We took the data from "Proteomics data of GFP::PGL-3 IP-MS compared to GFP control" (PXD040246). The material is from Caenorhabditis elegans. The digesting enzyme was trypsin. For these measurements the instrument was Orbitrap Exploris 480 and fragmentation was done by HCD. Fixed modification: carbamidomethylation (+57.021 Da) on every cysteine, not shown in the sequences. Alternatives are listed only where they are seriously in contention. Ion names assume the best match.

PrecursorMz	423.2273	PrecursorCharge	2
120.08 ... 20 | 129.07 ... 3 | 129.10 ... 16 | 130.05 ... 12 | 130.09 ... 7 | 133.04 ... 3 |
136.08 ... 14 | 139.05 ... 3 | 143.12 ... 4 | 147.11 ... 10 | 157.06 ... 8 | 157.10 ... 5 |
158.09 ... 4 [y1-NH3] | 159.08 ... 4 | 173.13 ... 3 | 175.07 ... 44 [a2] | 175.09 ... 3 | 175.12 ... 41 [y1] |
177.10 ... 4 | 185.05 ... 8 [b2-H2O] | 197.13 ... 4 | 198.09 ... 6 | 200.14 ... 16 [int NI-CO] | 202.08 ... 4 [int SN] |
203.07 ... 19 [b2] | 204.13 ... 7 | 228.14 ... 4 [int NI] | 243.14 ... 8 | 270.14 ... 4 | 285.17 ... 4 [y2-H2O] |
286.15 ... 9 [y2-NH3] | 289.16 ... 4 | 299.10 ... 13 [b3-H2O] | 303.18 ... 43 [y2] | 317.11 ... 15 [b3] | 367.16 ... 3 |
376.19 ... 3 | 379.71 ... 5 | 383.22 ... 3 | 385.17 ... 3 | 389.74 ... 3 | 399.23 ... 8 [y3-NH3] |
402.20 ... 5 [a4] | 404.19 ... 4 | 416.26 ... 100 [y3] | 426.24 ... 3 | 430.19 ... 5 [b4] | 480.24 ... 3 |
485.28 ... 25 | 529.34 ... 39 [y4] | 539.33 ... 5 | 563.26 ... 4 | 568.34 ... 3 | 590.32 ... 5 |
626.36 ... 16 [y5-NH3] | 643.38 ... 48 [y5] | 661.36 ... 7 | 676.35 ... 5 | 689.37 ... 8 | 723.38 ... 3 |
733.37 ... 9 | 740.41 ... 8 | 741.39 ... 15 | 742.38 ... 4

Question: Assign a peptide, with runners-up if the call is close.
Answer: DSNILQR (strong, 95%)

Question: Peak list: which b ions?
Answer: b2, b3 and b4.

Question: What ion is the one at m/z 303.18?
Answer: What appears at m/z 303.18 is y2, namely the last 2 residues (QR), charge 1+.

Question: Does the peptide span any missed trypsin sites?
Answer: None.